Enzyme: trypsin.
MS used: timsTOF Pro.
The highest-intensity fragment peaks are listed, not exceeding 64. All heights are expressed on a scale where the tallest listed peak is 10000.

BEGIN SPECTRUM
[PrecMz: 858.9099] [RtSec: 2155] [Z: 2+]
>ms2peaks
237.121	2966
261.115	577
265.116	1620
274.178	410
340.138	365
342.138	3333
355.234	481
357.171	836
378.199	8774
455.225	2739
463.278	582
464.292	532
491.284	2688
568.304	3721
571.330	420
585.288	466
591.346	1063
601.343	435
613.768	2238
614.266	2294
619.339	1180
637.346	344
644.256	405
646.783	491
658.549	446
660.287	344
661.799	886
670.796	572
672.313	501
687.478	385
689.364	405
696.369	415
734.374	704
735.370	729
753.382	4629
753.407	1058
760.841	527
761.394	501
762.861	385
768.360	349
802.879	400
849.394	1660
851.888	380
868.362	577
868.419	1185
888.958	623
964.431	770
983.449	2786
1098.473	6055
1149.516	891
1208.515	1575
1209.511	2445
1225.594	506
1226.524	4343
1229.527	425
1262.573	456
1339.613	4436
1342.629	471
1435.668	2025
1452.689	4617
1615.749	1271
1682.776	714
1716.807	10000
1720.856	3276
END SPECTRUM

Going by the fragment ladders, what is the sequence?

With m/z 858.9099 and charge 2+, the precursor has a neutral mass of 1715.805 Da.

The y ladder begins at 19.018 (water plus a proton) and is read from the C-terminus:
y ion 342.138: +323.120 = possibly H + W (order not shown)
y ion 455.225: +113.087 = L/I
y ion 568.304: +113.079 = L/I
y ion 696.369: +128.065 = Q
y ion 753.382: +57.013 = G
y ion 868.419: +115.037 = D
y ion 983.449: +115.030 = D
y ion 1098.473: +115.024 = D
y ion 1226.524: +128.051 = Q
y ion 1339.613: +113.089 = L/I
y ion 1452.689: +113.076 = L/I
y ion 1615.749: +163.060 = Y
From the last y ion to the whole peptide (MH+): 101.06 = T

b series, read from the N-terminus, starting from a proton (1.007):
b2 265.116: +264.109 = possibly T + Y (order not shown)
b3 378.199: +113.083 = L/I
b4 491.284: +113.085 = L/I
b5 619.339: +128.055 = Q
b6 734.374: +115.035 = D
b7 849.394: +115.020 = D
b8 964.431: +115.037 = D
b10 1149.516: +185.085 = possibly A + N, or G + Q (order not shown)

The steps fix TYLLQDDDGQLL<323.120>, where a mass stands for residues that they leave open. Each L may be isoleucine.

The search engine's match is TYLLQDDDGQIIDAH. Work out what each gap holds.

- DAH: calculated 323.123, observed 323.120
Total: 1715.800 Da calculated, 1715.805 Da from the precursor.

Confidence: 0.99
Peak identities:
  342.138 y3
  455.225 y4
  568.304 y5
  696.369 y6
  753.382 y7
  868.419 y8
  983.449 y9
  1098.473 y10
  1226.524 y11
  613.768 y11^2
  1339.613 y12
  1452.689 y13
  1615.749 y14
  265.116 b2
  378.199 b3
  491.284 b4
  619.339 b5
  734.374 b6
  849.394 b7
  964.431 b8
  1149.516 b10
  1262.573 b11
  735.370 y7-H2O
  1208.515 y11-H2O
  1209.511 y11-NH3
  661.799 y12-NH3^2
  1435.668 y13-NH3
  601.343 b5-H2O
  237.121 a2
  591.346 a5
  1716.807 parent
  355.234 LLQ internal
  614.266 y11^2 iso1